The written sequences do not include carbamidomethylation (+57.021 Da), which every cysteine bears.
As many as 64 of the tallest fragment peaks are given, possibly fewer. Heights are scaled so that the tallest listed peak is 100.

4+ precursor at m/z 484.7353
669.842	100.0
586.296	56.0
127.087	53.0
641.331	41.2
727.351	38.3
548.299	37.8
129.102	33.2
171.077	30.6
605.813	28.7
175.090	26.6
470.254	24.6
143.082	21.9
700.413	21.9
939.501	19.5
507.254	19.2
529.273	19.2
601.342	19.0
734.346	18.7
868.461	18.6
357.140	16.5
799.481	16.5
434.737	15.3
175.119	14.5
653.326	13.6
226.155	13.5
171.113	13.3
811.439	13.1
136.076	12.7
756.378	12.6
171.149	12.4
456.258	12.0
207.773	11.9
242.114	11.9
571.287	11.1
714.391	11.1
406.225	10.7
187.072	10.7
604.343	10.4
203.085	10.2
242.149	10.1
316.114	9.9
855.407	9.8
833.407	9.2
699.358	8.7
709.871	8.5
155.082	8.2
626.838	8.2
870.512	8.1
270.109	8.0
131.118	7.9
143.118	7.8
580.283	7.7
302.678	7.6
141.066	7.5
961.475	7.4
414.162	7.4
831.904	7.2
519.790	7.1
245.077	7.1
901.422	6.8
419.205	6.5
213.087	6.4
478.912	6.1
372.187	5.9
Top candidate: AMADELSEKQVYDAHTK, strong, 90%
PTMs: none
Chemical formula: C82H130N22O30S
Error: +4.0 ppm
Share of listed intensity explained: 16%
Backbone bonds with an ion: 9 of 16
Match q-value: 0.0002
Protein: Caveolin-1 (CAV1, Q03135)
Location: 31-47
Protein's organism: Homo sapiens
Observed mass: 1934.912 Da
Order taken from the database: A1-M2, D4-E5, S7-K9, A14-K17
Explained peaks:
* 129.102 = y1-H2O
* 175.090 = a2
* 734.346 = y6
* 653.326 = y11(2+)
* 136.076 = Y immonium
* 456.258 = y4
* 571.287 = y5
* 203.085 = b2
* 833.407 = y7
* 709.871 = y12(2+)
* 961.475 = y8
* 831.904 = y14(2+)
Looks chimeric with: VAVVNQIAR (2+, m/z 485.30): b2 171.113, y1 175.119, y5 601.342, y6 700.413, y7 799.481, y8 870.512

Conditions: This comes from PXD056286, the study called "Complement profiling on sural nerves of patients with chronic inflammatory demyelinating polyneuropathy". The sample is from Homo sapiens. The peptides result from digestion with trypsin. The mass spectrometer used was Q Exactive HF, with HCD as the fragmentation method.